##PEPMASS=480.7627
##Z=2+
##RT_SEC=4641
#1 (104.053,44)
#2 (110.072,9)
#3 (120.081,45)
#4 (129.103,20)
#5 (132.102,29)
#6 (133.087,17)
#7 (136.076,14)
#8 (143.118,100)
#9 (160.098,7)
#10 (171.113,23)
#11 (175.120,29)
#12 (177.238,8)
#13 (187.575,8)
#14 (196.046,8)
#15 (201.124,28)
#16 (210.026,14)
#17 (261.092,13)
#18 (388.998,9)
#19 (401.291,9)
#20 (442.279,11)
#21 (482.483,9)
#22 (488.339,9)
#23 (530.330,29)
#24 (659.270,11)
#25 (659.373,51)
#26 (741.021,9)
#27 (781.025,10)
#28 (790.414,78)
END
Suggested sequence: GIMEEILR, probability 99%
Calculated monoisotopic mass: 959.5110 Da; Matched intensity: 58%; Backbone bonds with an ion: 5 of 7; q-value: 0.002; Observed mass: 959.511 Da; Residues the ladder does not order: G1-I2
Fragment ions:
- 175.120: y1+
- 401.291: y3+
- 530.330: y4+
- 659.373: y5+
- 790.414: y6+
- 171.113: b2+
- 143.118: a2+
- 261.092: internal ME
- 104.053: immonium M

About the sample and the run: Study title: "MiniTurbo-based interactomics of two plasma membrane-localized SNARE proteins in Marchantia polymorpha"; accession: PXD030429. Sample species: Marchantia polymorpha. Enzyme used for proteolysis: trypsin. Which instrument and fragmentation? Q Exactive and HCD.